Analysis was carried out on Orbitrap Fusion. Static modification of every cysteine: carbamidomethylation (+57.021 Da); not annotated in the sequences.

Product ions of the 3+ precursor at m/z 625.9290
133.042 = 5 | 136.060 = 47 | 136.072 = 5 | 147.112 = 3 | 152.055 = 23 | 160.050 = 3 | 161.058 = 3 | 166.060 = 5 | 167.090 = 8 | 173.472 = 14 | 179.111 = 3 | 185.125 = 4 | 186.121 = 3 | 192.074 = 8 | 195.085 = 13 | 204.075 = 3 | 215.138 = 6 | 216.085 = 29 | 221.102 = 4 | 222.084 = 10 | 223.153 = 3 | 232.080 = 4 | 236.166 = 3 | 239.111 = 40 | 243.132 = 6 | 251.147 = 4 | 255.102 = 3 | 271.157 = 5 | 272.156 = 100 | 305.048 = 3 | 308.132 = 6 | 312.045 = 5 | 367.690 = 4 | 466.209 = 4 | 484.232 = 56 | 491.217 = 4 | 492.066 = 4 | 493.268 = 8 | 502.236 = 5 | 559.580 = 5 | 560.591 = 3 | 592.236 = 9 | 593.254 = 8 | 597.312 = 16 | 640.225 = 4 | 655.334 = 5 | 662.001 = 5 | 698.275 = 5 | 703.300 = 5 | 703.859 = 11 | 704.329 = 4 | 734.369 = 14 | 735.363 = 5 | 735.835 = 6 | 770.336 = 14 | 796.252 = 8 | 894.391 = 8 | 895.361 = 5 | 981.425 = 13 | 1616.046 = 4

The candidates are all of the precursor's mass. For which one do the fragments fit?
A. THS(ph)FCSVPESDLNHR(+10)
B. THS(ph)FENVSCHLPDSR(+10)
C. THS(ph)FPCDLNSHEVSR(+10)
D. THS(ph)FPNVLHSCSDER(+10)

THS(ph)FENVSCHLPDSR(+10), labeled B.

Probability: 99%
Explained peaks: 133.042 -> immonium C(cam), 185.125 -> y1+, 221.102 -> b2-H2O+, 223.153 -> int. HL-CO, 239.111 -> b2+, 251.147 -> int. HL, 272.156 -> y2+, 308.132 -> b3-H3PO4+, 367.690 -> y6++, 484.232 -> y4+, 491.217 -> y8++, 592.236 -> y14+++, 593.254 -> precursor-H3PO4+++, 597.312 -> y5+, 640.225 -> b10++, 698.275 -> b6-H3PO4+, 734.369 -> y6+, 735.363 -> y6+ M+1, 735.835 -> y12++, 770.336 -> y13-H3PO4++, 796.252 -> b6+, 894.391 -> y7+, 981.425 -> y8+